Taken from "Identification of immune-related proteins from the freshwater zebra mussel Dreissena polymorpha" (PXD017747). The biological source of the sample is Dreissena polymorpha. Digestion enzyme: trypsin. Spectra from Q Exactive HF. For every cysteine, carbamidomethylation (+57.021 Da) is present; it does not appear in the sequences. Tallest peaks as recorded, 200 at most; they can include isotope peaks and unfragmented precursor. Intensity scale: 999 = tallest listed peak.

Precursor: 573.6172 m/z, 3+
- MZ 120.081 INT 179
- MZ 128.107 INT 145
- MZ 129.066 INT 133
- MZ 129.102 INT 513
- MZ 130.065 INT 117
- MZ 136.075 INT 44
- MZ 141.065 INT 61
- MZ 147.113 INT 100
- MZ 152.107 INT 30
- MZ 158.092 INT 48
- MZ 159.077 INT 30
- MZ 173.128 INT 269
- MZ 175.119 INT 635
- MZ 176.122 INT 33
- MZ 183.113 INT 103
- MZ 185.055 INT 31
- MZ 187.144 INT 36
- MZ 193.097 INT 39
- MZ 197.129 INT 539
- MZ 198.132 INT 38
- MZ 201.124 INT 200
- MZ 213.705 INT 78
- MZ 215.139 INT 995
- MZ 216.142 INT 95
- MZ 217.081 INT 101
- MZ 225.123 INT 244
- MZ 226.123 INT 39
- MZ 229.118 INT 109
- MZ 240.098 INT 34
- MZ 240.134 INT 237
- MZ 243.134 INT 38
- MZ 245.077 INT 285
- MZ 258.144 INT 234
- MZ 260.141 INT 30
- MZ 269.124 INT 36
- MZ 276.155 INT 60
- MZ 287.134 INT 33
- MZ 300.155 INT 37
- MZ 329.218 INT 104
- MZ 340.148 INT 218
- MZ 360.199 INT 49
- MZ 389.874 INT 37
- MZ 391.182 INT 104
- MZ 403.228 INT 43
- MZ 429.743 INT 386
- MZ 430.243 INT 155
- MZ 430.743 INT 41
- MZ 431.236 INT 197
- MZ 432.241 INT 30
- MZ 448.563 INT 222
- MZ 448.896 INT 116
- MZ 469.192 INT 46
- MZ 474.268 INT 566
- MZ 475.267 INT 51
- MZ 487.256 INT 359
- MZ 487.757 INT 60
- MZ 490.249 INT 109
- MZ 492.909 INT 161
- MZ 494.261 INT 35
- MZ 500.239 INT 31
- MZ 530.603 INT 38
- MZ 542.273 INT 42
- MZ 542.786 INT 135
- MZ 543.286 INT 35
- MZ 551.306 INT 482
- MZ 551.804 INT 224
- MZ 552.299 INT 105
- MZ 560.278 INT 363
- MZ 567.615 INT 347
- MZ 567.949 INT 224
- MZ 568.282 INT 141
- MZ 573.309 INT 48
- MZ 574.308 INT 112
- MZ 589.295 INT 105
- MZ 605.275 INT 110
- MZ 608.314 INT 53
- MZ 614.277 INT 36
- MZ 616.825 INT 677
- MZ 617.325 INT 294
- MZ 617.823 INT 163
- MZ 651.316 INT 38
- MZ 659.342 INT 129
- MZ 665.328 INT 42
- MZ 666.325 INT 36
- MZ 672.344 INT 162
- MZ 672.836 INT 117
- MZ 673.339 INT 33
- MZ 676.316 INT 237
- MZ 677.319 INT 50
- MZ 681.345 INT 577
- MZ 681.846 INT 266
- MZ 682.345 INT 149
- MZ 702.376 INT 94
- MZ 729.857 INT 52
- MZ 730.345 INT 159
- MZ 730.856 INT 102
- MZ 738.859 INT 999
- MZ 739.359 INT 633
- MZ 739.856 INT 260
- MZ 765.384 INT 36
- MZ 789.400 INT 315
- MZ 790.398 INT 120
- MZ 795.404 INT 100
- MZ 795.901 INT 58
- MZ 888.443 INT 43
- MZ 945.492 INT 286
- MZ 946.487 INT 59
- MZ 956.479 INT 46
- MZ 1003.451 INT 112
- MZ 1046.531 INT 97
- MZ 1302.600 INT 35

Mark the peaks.
y(1)+ (175.119) | y(3)+ (403.228) | y(4)+ (474.268) | y(5)+ (589.295) | y(6)+ (702.376) | y(7)++ (429.743) | y(8)++ (487.256) | y(9)++ (551.306) | y(10)++ (616.825) | y(11)++ (681.345) | y(12)++ (738.859) | y(12)+++ (492.909) | y(13)++ (795.404) | y(13)+++ (530.603) | b(2)+ (243.134) | y(1)-NH3+ (158.092) | y(2)-NH3+ (287.134) | y(8)-NH3+ (956.479) | y(9)-NH3++ (542.786) | y(10)-NH3++ (608.314) | y(11)-H2O++ (672.344) | y(11)-NH3++ (672.836) | y(12)-H2O++ (729.857) | y(12)-NH3++ (730.345) | b(2)-H2O+ (225.123) | b(3)-H2O+ (340.148) | b(4)-H2O+ (469.192) | a(2)+ (215.139) | parent-H2O+++ (567.615) | internal LD-CO (201.124) | internal DE-CO (217.081) | internal LD (229.118) | internal DE (245.077) | internal MK (260.141) | internal LDA (300.155) | y(1)+ 13C (176.122) | a(2)+ 13C (216.142) | y(7)++ 13C (430.243) | y(7)++ 13C2 (430.743) | y(4)+ 13C (475.267) | y(8)++ 13C (487.757) | y(9)-NH3++ 13C (543.286) | y(9)++ 13C (551.804) | parent-H2O+++ 13C (567.949) | parent-H2O+++ 13C2 (568.282) | y(10)++ 13C (617.325) | y(10)++ 13C2 (617.823) | y(11)-NH3++ 13C (673.339) | y(11)++ 13C (681.846) | y(11)++ 13C2 (682.345) | y(12)++ 13C (739.359) | y(12)++ 13C2 (739.856) | y(13)++ 13C (795.901)

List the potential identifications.
- ELDEMKDRLDAVER, 99%